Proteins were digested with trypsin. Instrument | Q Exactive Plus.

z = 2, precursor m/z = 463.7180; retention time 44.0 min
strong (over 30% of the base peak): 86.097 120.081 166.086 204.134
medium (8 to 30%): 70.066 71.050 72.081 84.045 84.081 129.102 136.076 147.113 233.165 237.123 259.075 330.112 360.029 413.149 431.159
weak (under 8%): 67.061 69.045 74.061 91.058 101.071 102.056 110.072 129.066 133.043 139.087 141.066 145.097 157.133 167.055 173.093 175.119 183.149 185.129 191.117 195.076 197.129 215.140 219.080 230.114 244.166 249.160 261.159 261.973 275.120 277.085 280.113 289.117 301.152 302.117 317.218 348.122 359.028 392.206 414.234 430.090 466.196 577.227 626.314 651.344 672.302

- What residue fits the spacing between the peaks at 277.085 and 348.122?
  The residue mass of alanine (A) is 71.037, which matches the gap of 71.037.

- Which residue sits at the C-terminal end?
  F, phenylalanine.

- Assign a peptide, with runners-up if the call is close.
  EM[+15.9949]ATQLAF
Reliability: 0.99

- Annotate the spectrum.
  74.061 imm(T)
84.045 imm(E-H2O)
86.097 imm(L/I)
101.071 imm(Q)
102.056 a1
120.081 imm(F)
145.097 internal AT-CO
157.133 internal LA-CO
166.086 y1
173.093 internal AT
185.129 internal LA
219.080 internal M[+15.9949]A
230.114 internal TQ
237.123 y2
259.075 b2-H2O
277.085 b2
301.152 internal ATQ
330.112 b3-H2O
348.122 b3
414.234 internal ATQL
431.159 b4-H2O
577.227 b5
626.314 b6-CH4SO
672.302 b6-H2O

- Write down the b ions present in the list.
  b2, b3 and b5.

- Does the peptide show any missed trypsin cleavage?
  The peptide contains none.